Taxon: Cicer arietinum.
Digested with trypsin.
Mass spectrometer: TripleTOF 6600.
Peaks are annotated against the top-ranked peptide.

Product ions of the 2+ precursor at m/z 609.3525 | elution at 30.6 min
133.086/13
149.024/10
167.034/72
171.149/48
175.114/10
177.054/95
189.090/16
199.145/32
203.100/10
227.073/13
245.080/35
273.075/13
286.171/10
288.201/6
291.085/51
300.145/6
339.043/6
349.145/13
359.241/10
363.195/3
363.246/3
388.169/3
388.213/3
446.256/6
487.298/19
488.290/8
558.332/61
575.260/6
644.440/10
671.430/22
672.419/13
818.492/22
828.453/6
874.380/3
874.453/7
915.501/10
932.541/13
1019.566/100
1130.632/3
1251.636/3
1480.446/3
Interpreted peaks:
m/z 171.149: a2
m/z 199.145: b2
m/z 286.171: b3
m/z 288.201: y2
m/z 359.241: y3
m/z 487.298: y4
m/z 558.332: y5
m/z 671.430: y6
m/z 818.492: y7
m/z 915.501: y8-NH3
m/z 932.541: y8
m/z 1019.566: y9
Match: VVSNFIAQAIR
How sure: leaning, 65%
Close rivals: VVSNFIAQALR, doubtful, 35%
Leucine and isoleucine cannot be told apart here.
Neutral mass: 1216.690 Da